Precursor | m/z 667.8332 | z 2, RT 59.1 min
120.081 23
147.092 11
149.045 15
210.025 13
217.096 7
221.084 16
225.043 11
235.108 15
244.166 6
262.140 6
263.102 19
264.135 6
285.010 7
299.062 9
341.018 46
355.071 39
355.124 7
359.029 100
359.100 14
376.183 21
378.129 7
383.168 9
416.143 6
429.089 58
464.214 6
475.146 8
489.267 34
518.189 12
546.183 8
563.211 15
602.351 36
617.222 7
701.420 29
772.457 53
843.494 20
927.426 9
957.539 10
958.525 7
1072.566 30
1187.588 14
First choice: FDDNAAVILNDK (0.99)
Precursor mass error: +0.3 ppm
Share of listed intensity explained: 47%
Bonds covered: 10 of 11
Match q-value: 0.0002
Protein: Large ribosomal subunit protein uL14 (rplN, Q3ZZL4)
Species: Dehalococcoides mccartyi
Precursor neutral mass: 1333.652 Da
Order taken from the database: D11-K12
Ion assignments:
120.081 23 Imm-F
147.092 11 unknown
149.045 15 unknown
210.025 13 unknown
217.096 7 unknown
221.084 16 unknown
225.043 11 unknown
235.108 15 a(2)
244.166 6 unknown
262.140 6 y(2)
263.102 19 b(2)
264.135 6 unknown
285.010 7 unknown
299.062 9 unknown
341.018 46 unknown
355.071 39 unknown
355.124 7 unknown
359.029 100 unknown
359.100 14 unknown
376.183 21 y(3)
378.129 7 b(3)
383.168 9 unknown
416.143 6 internal DDNA
429.089 58 unknown
464.214 6 unknown
475.146 8 b(4)-NH3
489.267 34 y(4)
518.189 12 unknown
546.183 8 b(5)-NH3
563.211 15 b(5)
602.351 36 y(5)
617.222 7 b(6)-NH3
701.420 29 y(6)
772.457 53 y(7)
843.494 20 y(8)
927.426 9 unknown
957.539 10 y(9)
958.525 7 unknown
1072.566 30 y(10)
1187.588 14 y(11)

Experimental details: This one is from Dehalococcoides mccartyi CBDB1. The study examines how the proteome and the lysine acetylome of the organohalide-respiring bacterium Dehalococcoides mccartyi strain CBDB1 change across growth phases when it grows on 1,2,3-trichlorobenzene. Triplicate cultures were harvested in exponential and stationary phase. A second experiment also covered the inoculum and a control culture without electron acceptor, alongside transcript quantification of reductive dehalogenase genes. Recorded for this sample: strain: CBDB1; material: cells; medium: carbonate-buffered synthetic medium with acetate, hydrogen and 1,2,3-trichlorobenzene. Digested with trypsin.